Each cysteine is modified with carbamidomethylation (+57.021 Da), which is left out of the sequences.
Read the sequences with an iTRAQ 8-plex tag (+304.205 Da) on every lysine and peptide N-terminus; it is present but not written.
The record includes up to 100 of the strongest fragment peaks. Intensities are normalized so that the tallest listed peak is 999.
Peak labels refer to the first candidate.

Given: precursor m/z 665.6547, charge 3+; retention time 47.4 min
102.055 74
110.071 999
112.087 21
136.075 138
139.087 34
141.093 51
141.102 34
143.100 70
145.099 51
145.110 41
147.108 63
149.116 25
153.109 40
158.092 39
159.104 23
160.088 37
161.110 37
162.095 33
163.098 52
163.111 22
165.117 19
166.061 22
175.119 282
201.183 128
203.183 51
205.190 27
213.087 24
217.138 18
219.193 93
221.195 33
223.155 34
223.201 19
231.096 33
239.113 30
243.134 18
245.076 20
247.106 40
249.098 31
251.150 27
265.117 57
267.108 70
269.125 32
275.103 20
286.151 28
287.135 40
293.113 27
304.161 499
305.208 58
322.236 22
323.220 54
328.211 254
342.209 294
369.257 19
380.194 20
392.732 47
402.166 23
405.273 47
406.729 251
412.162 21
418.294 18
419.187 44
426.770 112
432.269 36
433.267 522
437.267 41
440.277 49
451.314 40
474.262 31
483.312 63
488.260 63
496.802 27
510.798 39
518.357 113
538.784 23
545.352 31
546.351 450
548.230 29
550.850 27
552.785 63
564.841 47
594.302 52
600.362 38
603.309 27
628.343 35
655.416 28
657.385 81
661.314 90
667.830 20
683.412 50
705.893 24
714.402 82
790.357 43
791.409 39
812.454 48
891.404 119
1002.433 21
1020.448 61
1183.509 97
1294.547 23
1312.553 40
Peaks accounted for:
102.055,immonium E
110.071,immonium H
112.087,immonium R-NH3
136.075,immonium Y
158.092,y1-NH3
175.119,y1
213.087,int. ET-H2O
223.155,int. LH-CO
231.096,int. ET
239.113,int. HE-CO
243.134,int. EL
245.076,int. ED
249.098,int. HE-H2O
251.150,int. LH
265.117,int. EY-CO
267.108,int. HE
275.103,int. EY-H2O
286.151,y2-H2O
287.135,y2-NH3
293.113,int. EY
304.161,y2
342.209,b3^2
380.194,int. LHE
402.166,y3-NH3
405.273,a1
406.729,b4^2
419.187,y3
433.267,b1
488.260,b5^2
518.357,a2
546.351,b2
548.230,y4
552.785,b6^2
594.302,b7-H2O^2
603.309,b7^2
655.416,a3
661.314,y5
667.830,b8^2
683.412,b3
790.357,y6
812.454,b4
891.404,y7
1002.433,y8-H2O
1020.448,y8
1183.509,y9
1294.547,y10-H2O
1312.553,y10
Best match: QLHEYETELEDER
Est. probability: 99%
Formula: C78[13C]7H131N22[15N]O32 | Calculated mass: 1993.9536 Da | Precursor error: -5.7 ppm | Cleavages seen: 12 of 12 | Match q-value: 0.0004 | Observed mass: 1993.942 Da | Order not fixed by the main ion series: none

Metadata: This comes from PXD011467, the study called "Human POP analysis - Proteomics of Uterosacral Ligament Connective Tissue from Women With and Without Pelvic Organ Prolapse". Organism: Homo sapiens. The digesting enzyme was trypsin. The data come from Q Exactive.